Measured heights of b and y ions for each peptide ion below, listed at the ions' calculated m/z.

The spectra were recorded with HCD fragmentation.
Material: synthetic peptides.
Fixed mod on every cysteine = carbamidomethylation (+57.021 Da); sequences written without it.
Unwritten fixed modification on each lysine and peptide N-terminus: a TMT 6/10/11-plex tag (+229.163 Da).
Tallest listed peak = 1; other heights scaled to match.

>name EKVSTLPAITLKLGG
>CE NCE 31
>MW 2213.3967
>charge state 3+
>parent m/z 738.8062
> 246.14 0.01 (y3)
> 358.74 0.02 (b2++)
> 408.27 0.05 (b3++)
> 409.27 0.01 (y6++)
> 451.79 0.07 (b4++)
> 465.81 0.01 (y7++)
> 502.31 0.36 (b5++)
> 549.86 0.22 (y9++)
> 558.86 1.00 (b6++)
> 603.40 0.15 (y4)
> 606.40 0.01 (y10++)
> 607.38 0.07 (b7++)
> 642.90 0.38 (b8++)
> 699.44 0.24 (b9++)
> 700.44 0.04 (y12++)
> 716.47 0.13 (b2)
> 749.97 0.13 (b10++)
> 806.51 0.02 (b11++)
> 815.54 0.02 (b3)
> 817.53 0.25 (y6)
> 930.62 0.08 (y7)
> 985.14 0.01 (b12++)
> 1001.66 0.06 (y8)
> 1003.62 0.04 (b5)
> 1098.71 0.35 (y9)
> 1116.70 0.12 (b6)
> 1211.79 0.02 (y10)
> 1284.79 0.01 (b8)
> 1312.84 0.01 (y11)
> 1399.87 0.01 (y12)

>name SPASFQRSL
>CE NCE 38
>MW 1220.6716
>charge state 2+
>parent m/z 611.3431
> 132.10 0.07 (y1)
> 219.13 0.17 (y2)
> 317.20 1.00 (b1)
> 375.24 0.07 (y3)
> 404.72 0.02 (y7++)
> 453.25 0.05 (y8++)
> 485.29 0.25 (b3)
> 502.28 0.47 (b7++)
> 503.29 0.05 (y4)
> 545.80 0.15 (b8++)
> 572.32 0.61 (b4)
> 650.36 0.05 (y5)
> 719.39 0.31 (b5)
> 737.39 0.11 (y6)
> 808.43 0.07 (y7)
> 847.45 0.16 (b6)
> 905.48 0.71 (y8)

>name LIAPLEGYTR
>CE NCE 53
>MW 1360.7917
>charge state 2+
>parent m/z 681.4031
> 175.12 0.48 (y1)
> 276.17 0.08 (y2)
> 343.25 1.00 (b1)
> 439.23 0.02 (y3)
> 456.34 0.43 (b2)
> 496.25 0.14 (y4)
> 527.38 0.44 (b3)
> 624.43 0.02 (b4)
> 625.29 0.02 (y5)
> 737.51 0.03 (b5)
> 835.43 0.02 (y7)
> 906.47 0.01 (y8)

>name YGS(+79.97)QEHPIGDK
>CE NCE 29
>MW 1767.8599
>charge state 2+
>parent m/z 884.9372
> 376.28 0.93 (y1)
> 393.23 0.11 (b1)
> 450.26 0.12 (b2)
> 491.30 0.05 (y2)
> 548.32 0.35 (y3)
> 661.41 0.08 (y4)
> 758.46 1.00 (y5)
> 874.35 0.18 (b5)
> 895.52 0.26 (y6)
> 1011.41 0.25 (b6)
> 1024.56 0.04 (y7)
> 1152.62 0.11 (y8)
> 1221.55 0.06 (b8)
> 1393.60 0.11 (b10)

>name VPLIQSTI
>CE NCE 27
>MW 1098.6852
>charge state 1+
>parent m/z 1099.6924
> 329.24 0.79 (b1)
> 426.29 0.04 (b2)
> 448.24 0.08 (y4)
> 539.38 0.22 (b3)
> 561.32 0.04 (y5)
> 652.46 0.57 (b4)
> 771.46 1.00 (y7)
> 780.52 0.40 (b5)
> 867.55 0.21 (b6)
> 968.60 0.19 (b7)

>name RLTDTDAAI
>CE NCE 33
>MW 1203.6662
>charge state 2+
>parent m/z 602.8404
> 132.10 0.09 (y1)
> 203.14 0.10 (y2)
> 358.22 0.31 (b4++)
> 386.27 0.01 (b1)
> 408.74 0.02 (b5++)
> 466.26 1.00 (b6++)
> 501.77 0.53 (b7++)
> 537.29 0.71 (b8++)
> 715.43 0.03 (b4)
> 931.50 0.08 (b6)
> 1002.54 0.07 (b7)
> 1073.58 0.06 (b8)

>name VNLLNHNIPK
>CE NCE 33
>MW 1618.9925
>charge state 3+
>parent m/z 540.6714
> 237.17 0.01 (y2++)
> 329.24 0.02 (b1)
> 376.28 0.09 (y1)
> 419.26 0.05 (y5++)
> 443.28 0.03 (b2)
> 460.78 0.27 (b6++)
> 473.33 1.00 (y2)
> 476.28 0.01 (y6++)
> 517.80 0.64 (b7++)
> 556.37 0.10 (b3)
> 574.34 0.12 (b8++)
> 586.41 0.10 (y3)
> 669.45 0.09 (b4)
> 700.46 0.08 (y4)
> 783.49 0.20 (b5)